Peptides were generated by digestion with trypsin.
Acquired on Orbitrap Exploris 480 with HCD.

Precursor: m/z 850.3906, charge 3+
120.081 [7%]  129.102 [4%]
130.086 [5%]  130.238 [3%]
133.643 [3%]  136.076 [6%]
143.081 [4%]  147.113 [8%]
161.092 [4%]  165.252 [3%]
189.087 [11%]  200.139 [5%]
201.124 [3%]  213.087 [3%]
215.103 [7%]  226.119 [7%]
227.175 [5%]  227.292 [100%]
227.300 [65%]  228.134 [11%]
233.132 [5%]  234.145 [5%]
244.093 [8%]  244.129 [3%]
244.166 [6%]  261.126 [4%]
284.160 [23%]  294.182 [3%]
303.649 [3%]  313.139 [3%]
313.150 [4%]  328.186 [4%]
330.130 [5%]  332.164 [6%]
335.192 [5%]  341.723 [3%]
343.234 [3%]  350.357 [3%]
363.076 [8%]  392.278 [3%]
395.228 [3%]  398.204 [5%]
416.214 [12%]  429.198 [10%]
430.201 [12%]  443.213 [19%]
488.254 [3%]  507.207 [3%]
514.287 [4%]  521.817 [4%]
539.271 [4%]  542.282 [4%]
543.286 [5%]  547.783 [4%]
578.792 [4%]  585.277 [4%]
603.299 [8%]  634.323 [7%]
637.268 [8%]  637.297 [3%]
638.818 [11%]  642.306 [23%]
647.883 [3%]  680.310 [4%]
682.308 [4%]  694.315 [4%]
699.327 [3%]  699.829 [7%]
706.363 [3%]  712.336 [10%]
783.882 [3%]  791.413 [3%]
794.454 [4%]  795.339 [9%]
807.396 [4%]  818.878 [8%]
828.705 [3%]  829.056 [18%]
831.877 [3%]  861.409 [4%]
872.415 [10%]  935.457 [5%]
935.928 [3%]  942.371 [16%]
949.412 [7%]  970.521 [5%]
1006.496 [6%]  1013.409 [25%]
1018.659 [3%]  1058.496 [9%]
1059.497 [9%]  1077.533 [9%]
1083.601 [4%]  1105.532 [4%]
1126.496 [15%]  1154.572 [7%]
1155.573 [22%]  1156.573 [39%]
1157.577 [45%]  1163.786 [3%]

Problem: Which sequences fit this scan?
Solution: DQLEAHIQAAQAM(ox)LAM(ox)DTDETSK [99%]

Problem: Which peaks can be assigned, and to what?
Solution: y1-H2O (129.10), y1-NH3 (130.09), y1 (147.11), y2 (234.15), b2 (244.09), y3 (335.19), y9++ (507.21), b10++ (539.27), b11++ (603.30), y11++ (637.27), b12++ (638.82), y6 (680.31), b6 (694.32), b13++ (712.34), y7 (795.34), b7 (807.40), precursor-CH4SO+++ (829.06), b8 (935.46), y8 (942.37), y9-CH4SO (949.41), b9 (1006.50), y9 (1013.41), b10 (1077.53), y10 (1126.50)